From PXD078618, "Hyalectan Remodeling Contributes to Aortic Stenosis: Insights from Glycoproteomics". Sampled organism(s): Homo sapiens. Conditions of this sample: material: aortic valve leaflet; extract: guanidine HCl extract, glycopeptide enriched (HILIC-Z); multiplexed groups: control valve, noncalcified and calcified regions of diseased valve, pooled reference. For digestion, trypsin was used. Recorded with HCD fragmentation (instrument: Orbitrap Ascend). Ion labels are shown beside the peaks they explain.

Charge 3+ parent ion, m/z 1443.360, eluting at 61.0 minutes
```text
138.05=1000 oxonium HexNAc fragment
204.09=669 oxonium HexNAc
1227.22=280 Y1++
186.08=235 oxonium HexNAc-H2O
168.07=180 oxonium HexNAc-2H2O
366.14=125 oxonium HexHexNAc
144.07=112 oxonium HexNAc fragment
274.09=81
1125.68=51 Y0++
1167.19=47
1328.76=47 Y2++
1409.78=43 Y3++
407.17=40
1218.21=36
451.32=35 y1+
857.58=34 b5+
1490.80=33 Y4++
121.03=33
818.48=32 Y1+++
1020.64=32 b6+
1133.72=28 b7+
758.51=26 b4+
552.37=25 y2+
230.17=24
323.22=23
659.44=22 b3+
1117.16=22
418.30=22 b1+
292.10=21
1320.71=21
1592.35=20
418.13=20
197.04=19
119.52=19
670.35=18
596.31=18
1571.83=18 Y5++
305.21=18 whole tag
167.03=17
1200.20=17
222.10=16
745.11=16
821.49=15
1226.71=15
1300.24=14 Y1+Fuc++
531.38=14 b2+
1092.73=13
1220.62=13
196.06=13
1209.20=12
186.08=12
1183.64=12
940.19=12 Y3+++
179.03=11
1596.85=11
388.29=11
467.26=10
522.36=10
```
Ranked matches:
  (tmtpro)-LLQVVYLHSNNITK(tmtpro) carrying about 2077 Da of N-glycan of unsettled composition, taking the precursor as the M+1 isotope peak (confidence 90%)